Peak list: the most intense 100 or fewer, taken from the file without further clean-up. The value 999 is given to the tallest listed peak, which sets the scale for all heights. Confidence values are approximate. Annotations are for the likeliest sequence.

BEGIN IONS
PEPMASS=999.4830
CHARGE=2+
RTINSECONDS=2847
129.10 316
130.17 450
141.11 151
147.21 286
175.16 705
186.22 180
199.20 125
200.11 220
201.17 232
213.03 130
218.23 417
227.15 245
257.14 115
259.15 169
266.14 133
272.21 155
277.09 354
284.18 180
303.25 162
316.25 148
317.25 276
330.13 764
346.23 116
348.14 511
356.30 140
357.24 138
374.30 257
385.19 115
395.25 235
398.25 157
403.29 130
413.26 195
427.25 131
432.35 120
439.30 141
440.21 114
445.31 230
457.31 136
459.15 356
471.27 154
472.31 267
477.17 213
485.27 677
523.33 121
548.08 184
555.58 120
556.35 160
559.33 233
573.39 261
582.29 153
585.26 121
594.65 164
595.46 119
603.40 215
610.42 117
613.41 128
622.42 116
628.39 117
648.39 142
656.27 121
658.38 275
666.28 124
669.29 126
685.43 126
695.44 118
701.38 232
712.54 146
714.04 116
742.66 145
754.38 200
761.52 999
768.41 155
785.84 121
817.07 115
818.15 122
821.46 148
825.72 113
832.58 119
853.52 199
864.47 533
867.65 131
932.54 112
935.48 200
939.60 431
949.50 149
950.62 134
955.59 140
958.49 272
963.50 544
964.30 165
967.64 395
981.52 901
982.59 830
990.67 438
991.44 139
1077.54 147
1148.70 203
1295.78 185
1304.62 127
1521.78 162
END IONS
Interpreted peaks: {"147.21": "y_1 +K", "218.23": "y_2 +A", "317.25": "y_3 +V", "445.31": "y_4 +Q", "573.39": "y_5 +Q", "701.38": "y_6 +Q", "864.47": "y_7 +Y", "963.50": "y_8 +V", "1148.70": "y_9 +K[Carbamidomethyl]", "1295.78": "y_10 +F", "648.39": "y_10(2+)", "1521.78": "y_12 +PE", "761.52": "y_12(2+)", "348.14": "b_3 +EAM[Oxidation]", "477.17": "b_4 +E", "129.10": "y_1-18", "130.17": "y_1-17", "427.25": "y_4-18", "330.13": "b_3-18", "459.15": "b_4-18", "201.17": "b_2 or y_2-17", "556.35": "y_5-17 or b_5-18", "990.67": "precursor-18(2+)", "964.30": "y_8 M+1"}
Assignment: EAM[Oxidation]EPEFK[Carbamidomethyl]VYQQQVAK (fairly confident)
Share of listed intensity explained: 36%; Bonds covered: 12 of 15; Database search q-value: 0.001; Order taken from the database: E1-M3, P5-E6

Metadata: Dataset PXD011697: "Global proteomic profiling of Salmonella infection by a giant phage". Conditions of this sample: organism: Salmonella enterica serovar Typhimurium; material: cells; medium: M9CA medium with glucose. The enzyme used for digestion was trypsin. The spectra were recorded on Orbitrap Fusion Lumos. Fragment masses are of low resolution, good to about 0.5 m/z.